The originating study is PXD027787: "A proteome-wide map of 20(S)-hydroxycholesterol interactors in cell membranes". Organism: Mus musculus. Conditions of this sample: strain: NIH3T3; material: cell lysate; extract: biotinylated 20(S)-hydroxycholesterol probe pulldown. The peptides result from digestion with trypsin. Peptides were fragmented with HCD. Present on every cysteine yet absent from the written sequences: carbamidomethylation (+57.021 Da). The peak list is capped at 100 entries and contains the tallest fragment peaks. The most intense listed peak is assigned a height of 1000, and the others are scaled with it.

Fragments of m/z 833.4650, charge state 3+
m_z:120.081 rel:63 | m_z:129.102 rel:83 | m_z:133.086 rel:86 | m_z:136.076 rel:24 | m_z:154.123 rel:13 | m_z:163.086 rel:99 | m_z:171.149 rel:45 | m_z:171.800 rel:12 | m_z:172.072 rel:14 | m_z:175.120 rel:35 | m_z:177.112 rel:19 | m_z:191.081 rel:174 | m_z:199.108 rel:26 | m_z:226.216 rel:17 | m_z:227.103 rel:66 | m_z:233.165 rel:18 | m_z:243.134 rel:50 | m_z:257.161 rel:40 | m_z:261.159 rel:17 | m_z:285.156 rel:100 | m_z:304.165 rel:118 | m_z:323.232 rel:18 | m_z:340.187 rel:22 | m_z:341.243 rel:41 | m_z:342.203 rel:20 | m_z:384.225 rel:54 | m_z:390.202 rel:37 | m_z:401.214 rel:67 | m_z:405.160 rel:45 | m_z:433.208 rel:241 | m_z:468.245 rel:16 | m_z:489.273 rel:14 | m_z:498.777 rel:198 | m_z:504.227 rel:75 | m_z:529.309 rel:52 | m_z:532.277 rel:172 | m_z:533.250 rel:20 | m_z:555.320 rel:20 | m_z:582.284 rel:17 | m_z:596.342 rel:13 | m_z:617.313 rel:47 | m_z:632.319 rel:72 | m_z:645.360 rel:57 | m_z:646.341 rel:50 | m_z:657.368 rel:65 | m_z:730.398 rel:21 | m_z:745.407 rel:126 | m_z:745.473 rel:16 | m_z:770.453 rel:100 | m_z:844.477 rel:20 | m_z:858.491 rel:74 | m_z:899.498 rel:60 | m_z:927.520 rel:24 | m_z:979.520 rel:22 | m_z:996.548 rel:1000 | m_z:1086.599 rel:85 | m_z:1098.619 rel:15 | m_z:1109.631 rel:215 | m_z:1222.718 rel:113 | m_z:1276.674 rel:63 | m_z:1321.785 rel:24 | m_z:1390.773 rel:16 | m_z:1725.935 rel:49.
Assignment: [Carbamyl]-FLEVIKPFCVILPEIQKPER
Posterior probability: 90%
PTMs: carbamylation on the N-terminus
Chemical formula: C117H188N28O30S
Calculated monoisotopic mass: 2497.3767 Da
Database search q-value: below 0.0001
Observed mass: 2497.373 Da
Residues the ladder does not order: P7-C9, P18-E19
Matched peaks:
- immonium F, 120.081
- a1, 163.086
- y1, 175.120
- b1, 191.081
- PE-CO internal, 199.108
- PE internal, 227.103
- LE internal, 243.134
- QK internal, 257.161
- b2, 304.165
- LPE internal, 340.187
- LEV internal, 342.203
- y3, 401.214
- PFC internal, 405.160
- b3, 433.208
- PEIQ internal, 468.245
- y8++, 498.777
- PFCV internal, 504.227
- y4, 529.309
- b4, 532.277
- y9++, 555.320
- PEIQK internal, 596.342
- PFCVI internal, 617.313
- b5, 645.360
- y5, 657.368
- PFCVIL internal, 730.398
- y6, 770.453
- y7, 899.498
- y15++, 927.520
- y8-NH3, 979.520
- y8, 996.548
- y9, 1109.631
- y10, 1222.718
- b10, 1276.674
- y11, 1321.785
- y14, 1725.935